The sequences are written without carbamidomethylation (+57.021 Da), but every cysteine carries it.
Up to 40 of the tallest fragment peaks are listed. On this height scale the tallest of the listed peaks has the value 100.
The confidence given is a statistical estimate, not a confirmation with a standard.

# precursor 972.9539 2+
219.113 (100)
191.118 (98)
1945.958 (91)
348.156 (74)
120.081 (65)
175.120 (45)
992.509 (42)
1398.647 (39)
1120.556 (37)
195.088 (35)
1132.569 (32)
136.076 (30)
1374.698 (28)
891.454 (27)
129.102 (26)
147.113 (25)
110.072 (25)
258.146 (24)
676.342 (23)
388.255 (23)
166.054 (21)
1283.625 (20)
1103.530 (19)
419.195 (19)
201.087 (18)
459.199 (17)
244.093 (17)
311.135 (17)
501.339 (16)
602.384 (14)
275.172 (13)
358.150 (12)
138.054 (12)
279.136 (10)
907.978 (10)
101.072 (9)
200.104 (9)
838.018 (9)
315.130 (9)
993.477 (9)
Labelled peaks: 219.113 b2; 191.118 a2; 348.156 b3; 120.081 imm. F; 992.509 y8; 1398.647 y11; 1120.556 y9; 136.076 imm. Y; 891.454 y7; 129.102 y1-H2O; 147.113 y1; 258.146 y2-NH3; 388.255 y3; 1283.625 y10; 1103.530 y9-NH3; 419.195 b4; 201.087 internal-EA; 244.093 internal-QD; 501.339 y4; 602.384 y5; 275.172 y2; 101.072 imm. Q; 200.104 internal-AQ; 315.130 internal-AQD
Best candidate: AFEAQDYQTCETLLQK, probability 0.99
Modified residues: only the fixed ones
Elemental formula: C84H129N21O30S
Error: -0.1 ppm
Share of listed intensity explained: 66%
Backbone bonds with an ion: 13 of 15
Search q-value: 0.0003
Protein's organism: Trypanosoma brucei
Order taken from the database: A1-F2, C10-E11

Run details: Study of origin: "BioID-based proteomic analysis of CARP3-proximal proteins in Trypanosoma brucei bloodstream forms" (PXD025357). Sample origin: Trypanosoma brucei. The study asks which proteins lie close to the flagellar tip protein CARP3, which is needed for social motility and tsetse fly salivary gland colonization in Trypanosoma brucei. Experimental condition: material: cells; time: bloodstream form. The peptides result from digestion with trypsin. Instrument | Q Exactive. The peak lists were processed by MaxQuant, which moves fragments of known charge to their 1+ m/z.